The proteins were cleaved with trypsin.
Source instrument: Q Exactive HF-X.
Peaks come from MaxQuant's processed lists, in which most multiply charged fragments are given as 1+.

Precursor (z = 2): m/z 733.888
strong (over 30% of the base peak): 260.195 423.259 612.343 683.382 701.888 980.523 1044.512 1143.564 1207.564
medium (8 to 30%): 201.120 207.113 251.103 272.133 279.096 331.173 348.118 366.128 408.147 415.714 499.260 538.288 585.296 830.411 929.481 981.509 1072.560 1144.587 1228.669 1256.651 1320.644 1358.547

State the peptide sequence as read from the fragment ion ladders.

Given a precursor m/z of 733.888 and a charge of 2+, the neutral mass equals 1465.761 Da.

Start at 19.018 (water plus a proton) and follow the y series from the C-terminus:
y2 260.195: +241.177 = a gap that may be K + L/I (this step gives no order)
y3 423.259: +163.064 = Y
y4 538.288: +115.029 = D
Gap between the last y ion and the whole peptide (MH+): 928.48 = a gap, not read here

b series, read from the N-terminus, starting from a proton (1.007):
b2 272.133: +271.126 = a gap that may be D + R (this step gives no order)
b4 499.260: +227.127 = a gap that may be A + R, or L/I + N, or Q + V (this step gives no order)
b5 612.343: +113.083 = L/I
b6 683.382: +71.039 = A
b7 830.411: +147.029 = M(+15.99)
b8 929.481: +99.070 = V
b9 1044.512: +115.031 = D
b10 1207.564: +163.052 = Y
b11 1320.644: +113.080 = L/I
From the final b ion to the full peptide (MH+, water subtracted): 128.11 = K

That gives [271.126][227.127]LAM(ox)VDYLK; these steps do not settle the rest. Any L could be I.

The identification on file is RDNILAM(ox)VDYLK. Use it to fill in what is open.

271.126 = RD (calculated 271.128)
227.127 = NI (calculated 227.127)
The whole peptide comes to 1465.760 Da, against 1465.761 measured.

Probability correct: 0.99
Peak labels: 1044.512 = b9; 701.888 = p-CH4SO^2+; 260.195 = y2; 683.382 = b6; 423.259 = y3; 1207.564 = b10; 612.343 = b5; 279.096 = int. DY; 1256.651 = b11-CH4SO; 251.103 = int. DY-CO; 830.411 = b7; 538.288 = y4; 499.260 = b4; 1320.644 = b11; 272.133 = b2; 929.481 = b8; 415.714 = b7^2+